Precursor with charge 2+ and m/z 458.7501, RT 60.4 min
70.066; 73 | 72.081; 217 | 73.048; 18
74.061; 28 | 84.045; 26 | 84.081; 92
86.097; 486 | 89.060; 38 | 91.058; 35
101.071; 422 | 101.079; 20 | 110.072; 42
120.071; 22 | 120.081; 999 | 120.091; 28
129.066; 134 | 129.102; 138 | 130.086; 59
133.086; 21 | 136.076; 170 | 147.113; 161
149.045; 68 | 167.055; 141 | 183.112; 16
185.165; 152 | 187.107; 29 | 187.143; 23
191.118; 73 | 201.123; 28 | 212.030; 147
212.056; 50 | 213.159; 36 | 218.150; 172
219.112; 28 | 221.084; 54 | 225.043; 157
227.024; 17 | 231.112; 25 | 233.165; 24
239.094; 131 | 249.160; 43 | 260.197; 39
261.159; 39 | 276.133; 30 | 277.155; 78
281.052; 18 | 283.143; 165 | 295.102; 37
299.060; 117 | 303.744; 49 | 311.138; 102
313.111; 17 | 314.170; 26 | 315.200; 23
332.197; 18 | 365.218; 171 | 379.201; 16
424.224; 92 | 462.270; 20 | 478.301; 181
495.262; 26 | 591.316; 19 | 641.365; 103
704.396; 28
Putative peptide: GAFYLFAK (0.60); GAFYIFAK (0.35)
Mass alone cannot separate the I and L versions.
Neutral mass: 915.486 Da
Matched peaks (top candidate):
ion	m/z
immonium F	120.08
immonium L/I	86.10
a2	101.07
y4	478.30
y2	218.15
y3	365.22
immonium Y	136.08
int. FY-28	283.14
y1	147.11
y1-18	129.10
b2	129.07
y5	641.37
int. FY	311.14
int. FYL	424.22
immonium K-17	84.08
int. YL	277.16
int. AF-28	191.12
y1-17	130.09
int. YL-28	249.16
int. LF	261.16
b3	276.13
int. AF	219.11
y2-17	201.12
int. AFYL	495.26
int. LF-28	233.17
int. LFA	332.20

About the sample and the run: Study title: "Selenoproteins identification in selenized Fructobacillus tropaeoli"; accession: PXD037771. This one is from Fructobacillus tropaeoli. Sample conditions: strain: CRL 2034; material: cell-free extract; medium: MRSf; time: 24 h growth; extract: size-exclusion chromatography selenium peak fraction, trypsin digest. The proteins were cleaved with trypsin. For these measurements the instrument was Q Exactive HF and fragmentation was done by HCD.